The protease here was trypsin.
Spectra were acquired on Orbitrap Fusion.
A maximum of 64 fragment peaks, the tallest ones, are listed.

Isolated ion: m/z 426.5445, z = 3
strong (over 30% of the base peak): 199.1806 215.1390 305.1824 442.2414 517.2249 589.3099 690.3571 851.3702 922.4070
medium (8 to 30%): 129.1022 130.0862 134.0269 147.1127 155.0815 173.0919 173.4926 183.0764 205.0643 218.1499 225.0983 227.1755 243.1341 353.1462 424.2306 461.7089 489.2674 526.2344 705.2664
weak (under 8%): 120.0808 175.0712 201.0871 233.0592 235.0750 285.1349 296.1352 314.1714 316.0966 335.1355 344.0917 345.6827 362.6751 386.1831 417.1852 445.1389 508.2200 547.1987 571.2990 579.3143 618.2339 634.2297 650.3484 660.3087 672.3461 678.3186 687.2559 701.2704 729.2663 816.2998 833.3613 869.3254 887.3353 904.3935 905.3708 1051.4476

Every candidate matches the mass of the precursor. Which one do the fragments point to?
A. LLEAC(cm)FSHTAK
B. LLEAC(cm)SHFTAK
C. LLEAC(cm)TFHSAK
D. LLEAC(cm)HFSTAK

Candidate C: LLEAC(cm)TFHSAK.

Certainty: 99%
Fragment matches: a2 199.1806 | y9-H2O++ 517.2249 | y7 851.3702 | y8 922.4070 | y6 690.3571 | y4 442.2414 | y3 305.1824 | internal-LE-CO 215.1390 | y5 589.3099 | internal-EA-CO 173.0919 | internal-LE 243.1341 | b2 227.1755 | y1 147.1127 | y8++ 461.7089 | y1-H2O 129.1022 | internal-EA-H2O 183.0764 | y1-NH3 130.0862 | y2 218.1499 | internal-AC(cm)-CO 205.0643 | y4-H2O 424.2306 | internal-HS 225.0983 | y9++ 526.2344 | internal-EA 201.0871 | y9 1051.4476 | y7-H2O 833.3613 | imm F 120.0808 | y6++ 345.6827 | internal-FH 285.1349 | y7-H2O++ 417.1852 | internal-C(cm)TFH 547.1987 | y6-H2O 672.3461 | internal-TFH 386.1831 | internal-AC(cm) 233.0592 | internal-HSA 296.1352 | y8-H2O 904.3935 | y5-H2O 571.2990 | internal-LEA 314.1714